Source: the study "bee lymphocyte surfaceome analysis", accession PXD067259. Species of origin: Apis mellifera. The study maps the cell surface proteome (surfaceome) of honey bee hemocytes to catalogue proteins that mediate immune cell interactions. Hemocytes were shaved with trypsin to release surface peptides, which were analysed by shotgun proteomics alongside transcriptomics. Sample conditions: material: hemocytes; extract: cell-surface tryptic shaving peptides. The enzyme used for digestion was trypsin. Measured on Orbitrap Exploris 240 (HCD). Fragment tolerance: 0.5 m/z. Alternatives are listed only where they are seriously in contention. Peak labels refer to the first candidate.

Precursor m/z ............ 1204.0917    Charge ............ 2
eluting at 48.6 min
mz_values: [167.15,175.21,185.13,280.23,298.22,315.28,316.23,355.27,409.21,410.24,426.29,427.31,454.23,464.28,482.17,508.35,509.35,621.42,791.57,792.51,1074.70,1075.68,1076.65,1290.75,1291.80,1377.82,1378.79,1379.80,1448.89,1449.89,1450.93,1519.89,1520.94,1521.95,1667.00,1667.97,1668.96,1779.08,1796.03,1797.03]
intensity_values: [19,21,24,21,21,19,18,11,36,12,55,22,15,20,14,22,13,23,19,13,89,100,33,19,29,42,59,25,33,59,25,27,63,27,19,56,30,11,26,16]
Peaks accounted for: 1074.70: y10; 1377.82: y13; 409.21: y3; 1448.89: y14; 1519.89: y15; 621.42: y5; 508.35: y4; 175.21: y1; 298.22: b3-H2O; 791.57: y7; 1290.75: y12; 1667.00: y16; 316.23: b3; 482.17: b5-H2O; 410.24: y3 13C
Ranking:
  EDAPSLQFAASSEPGEAVIVSFR | high
PTMs: none | Molecular formula: C106H163N27O37 | Theoretical neutral mass: 2406.1703 Da | Precursor mass error: -0.6 ppm | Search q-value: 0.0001 | Source protein: Translocon-associated protein subunit beta (551559, A0A7M7TFQ3) | Protein's organism: Apis mellifera